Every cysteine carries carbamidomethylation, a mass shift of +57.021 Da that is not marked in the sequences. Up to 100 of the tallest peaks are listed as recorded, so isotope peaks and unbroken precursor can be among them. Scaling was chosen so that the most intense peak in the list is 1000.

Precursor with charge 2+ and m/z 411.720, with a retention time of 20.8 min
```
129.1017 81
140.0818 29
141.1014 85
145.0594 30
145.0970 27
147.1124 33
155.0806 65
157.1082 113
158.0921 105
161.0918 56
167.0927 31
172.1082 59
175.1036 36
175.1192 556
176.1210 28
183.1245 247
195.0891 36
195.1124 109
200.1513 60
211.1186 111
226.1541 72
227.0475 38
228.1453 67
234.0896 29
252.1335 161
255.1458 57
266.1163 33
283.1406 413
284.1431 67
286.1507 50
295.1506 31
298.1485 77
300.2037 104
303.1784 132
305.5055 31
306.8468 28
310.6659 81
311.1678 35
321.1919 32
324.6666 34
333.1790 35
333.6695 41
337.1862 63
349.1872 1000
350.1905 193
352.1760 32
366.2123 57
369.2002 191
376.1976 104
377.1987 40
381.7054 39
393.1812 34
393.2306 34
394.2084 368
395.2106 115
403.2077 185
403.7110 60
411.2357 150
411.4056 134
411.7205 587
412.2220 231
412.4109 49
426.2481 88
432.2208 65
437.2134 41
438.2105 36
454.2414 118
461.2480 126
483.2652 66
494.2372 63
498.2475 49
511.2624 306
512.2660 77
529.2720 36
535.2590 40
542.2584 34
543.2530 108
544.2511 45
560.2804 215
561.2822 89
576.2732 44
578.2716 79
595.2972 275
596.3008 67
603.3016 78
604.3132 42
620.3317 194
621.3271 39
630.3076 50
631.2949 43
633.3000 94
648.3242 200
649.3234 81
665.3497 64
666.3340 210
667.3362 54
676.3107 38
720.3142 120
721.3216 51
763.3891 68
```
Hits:
* RAPEGHR (very high)
Modified residues: none
Chemical formula: C33H55N15O10
Protein match: Torsin-3A (TOR3A, Q9H497)
Protein positions: 255-261
Species: Homo sapiens
Precursor neutral mass: 821.425 Da
Residues the ladder does not order: none
Annotation: y1-H2O (157.1082); y1-NH3 (158.0921); y1 (175.1192); y1 M+1 (176.1210); a2 (200.1513); b2-NH3 (211.1186); b2 (228.1453); y2-NH3 (295.1506); y5++ (298.1485); b6++ (324.6666); y6++ (333.6695); y3-NH3 (352.1760); y3 (369.2002); p-NH3++ (403.2077); p-NH3++ M+1 (403.7110); p++ (411.7205); p++ M+1 (412.2220); a4 (426.2481); b4-NH3 (437.2134); b4 (454.2414); a5 (483.2652); b5-NH3 (494.2372); y4 (498.2475); b5 (511.2624); b5 M+1 (512.2660); y5-NH3 (578.2716); y5 (595.2972); y5 M+1 (596.3008); a6 (620.3317); b6-H2O (630.3076); b6-NH3 (631.2949); b6 (648.3242); b6 M+1 (649.3234); y6 (666.3340); y6 M+1 (667.3362)

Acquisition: Species of origin: Homo sapiens. Experimental condition: strain: HEK293T; material: cells; genotype: 3x-FLAG-viperin overexpression; treatment: anti-FLAG pull-down; extract: anti-FLAG immunoprecipitation. Proteins were subjected to digestion with trypsin. Instrument: Orbitrap Fusion; fragmentation: HCD.